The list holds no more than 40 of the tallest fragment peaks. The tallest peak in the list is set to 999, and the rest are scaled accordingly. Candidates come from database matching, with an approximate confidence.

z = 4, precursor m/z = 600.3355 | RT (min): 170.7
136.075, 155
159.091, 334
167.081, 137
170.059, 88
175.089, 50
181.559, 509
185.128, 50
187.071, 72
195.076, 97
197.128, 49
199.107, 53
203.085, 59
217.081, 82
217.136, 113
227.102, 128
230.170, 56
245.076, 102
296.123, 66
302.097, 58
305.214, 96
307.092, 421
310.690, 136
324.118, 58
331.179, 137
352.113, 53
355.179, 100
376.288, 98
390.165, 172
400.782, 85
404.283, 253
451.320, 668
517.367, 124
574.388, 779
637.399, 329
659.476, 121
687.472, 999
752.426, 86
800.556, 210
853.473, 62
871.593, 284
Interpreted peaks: 451.320: y1 | 637.399: y2 | 752.426: y3 | 853.473: y4 | 404.283: b1 | 517.367: b2 | 574.388: b3 | 687.472: b4 | 800.556: b5 | 871.593: b6 | 310.690: y2-NH3++ | 376.288: a1 | 659.476: a4 | 175.089: int(AM-CO) | 185.128: int(LA) | 187.071: int(EG) | 203.085: int(AM) | 217.081: int(TD) | 245.076: int(DE) | 302.097: int(DEG) | 159.091: W immonium | 305.214: whole tag
Proposed peptides:
#1 [+304.2071]-VLGILAMIDEGETDWK[+304.2071]: 0.99
Mods: a TMTpro tag on the N-terminus and a TMTpro tag on K16; Calculated mass: 2397.3111 Da; Precursor error: +0.8 ppm; Bond coverage: 10 of 15; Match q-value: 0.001; From protein: Inorganic pyrophosphatase (PPA1, Q15181); Location: 140-155; Protein's organism: Homo sapiens

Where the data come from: The sample material stems from Homo sapiens. Sample conditions: strain: HEK293T; material: cell lysate; extract: DBIA-labelled cysteine peptides, streptavidin enrichment. The proteins underwent trypsin digestion. Instrument: Orbitrap Eclipse; fragmentation: HCD.